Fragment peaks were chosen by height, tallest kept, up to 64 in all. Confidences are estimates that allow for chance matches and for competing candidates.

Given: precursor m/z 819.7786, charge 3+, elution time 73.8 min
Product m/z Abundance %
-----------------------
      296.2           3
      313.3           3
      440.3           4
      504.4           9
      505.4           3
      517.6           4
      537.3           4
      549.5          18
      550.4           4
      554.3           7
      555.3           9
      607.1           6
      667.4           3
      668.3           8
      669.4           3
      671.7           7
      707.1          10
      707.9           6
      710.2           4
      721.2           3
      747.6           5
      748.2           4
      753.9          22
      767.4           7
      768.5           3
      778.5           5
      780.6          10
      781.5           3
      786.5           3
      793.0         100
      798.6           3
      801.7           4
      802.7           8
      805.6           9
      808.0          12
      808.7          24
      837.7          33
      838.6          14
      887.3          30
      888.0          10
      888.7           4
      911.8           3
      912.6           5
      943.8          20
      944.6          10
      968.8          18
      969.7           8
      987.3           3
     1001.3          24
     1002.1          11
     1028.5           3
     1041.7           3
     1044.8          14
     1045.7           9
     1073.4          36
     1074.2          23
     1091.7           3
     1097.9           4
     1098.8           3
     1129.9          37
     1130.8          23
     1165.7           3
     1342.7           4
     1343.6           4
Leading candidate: QALGSDLVNFAEDGRGPLLPM(+15.99)LK 99%
Modified residues: oxidation on M21 | Elemental formula: C108H177N29O34S | Monoisotopic mass: 2456.2733 Da | Matched intensity: 43% | Bonds covered: 12 of 22 | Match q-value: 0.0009 | Neutral mass: 2456.314 Da
Assigned peaks: 504.4 -> y(4); 549.5 -> y(10)++; 607.1 -> y(11)++ +D; 707.1 -> y(13)++ +AE; 780.6 -> y(14)++ +F; 837.7 -> y(15)++ +N; 887.3 -> y(16)++ +V; 943.8 -> y(17)++ +L; 1001.3 -> y(18)++ +D; 1044.8 -> y(19)++ +S; 1073.4 -> y(20)++ +G; 1129.9 -> y(21)++ +L; 313.3 -> b(3) +QAL; 296.2 -> b(3)-NH3; 554.3 -> b(6)-H2O; 555.3 -> b(6)-NH3; 667.4 -> b(7)-H2O; 668.3 -> b(7)-NH3; 767.4 -> b(8)-NH3; 1028.5 -> b(10)-NH3; 1342.7 -> b(13)-H2O; 505.4 -> y(4) iso1; 669.4 -> b(7)-NH3 iso1; 768.5 -> b(8)-NH3 iso1

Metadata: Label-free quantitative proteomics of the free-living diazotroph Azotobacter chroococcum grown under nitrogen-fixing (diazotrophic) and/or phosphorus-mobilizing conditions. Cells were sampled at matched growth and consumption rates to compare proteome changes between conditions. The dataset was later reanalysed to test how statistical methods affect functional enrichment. For digestion, trypsin was used. Instrument: Orbitrap Fusion (fragmentation by CID). Expect fragment mass errors of up to 0.5 m/z.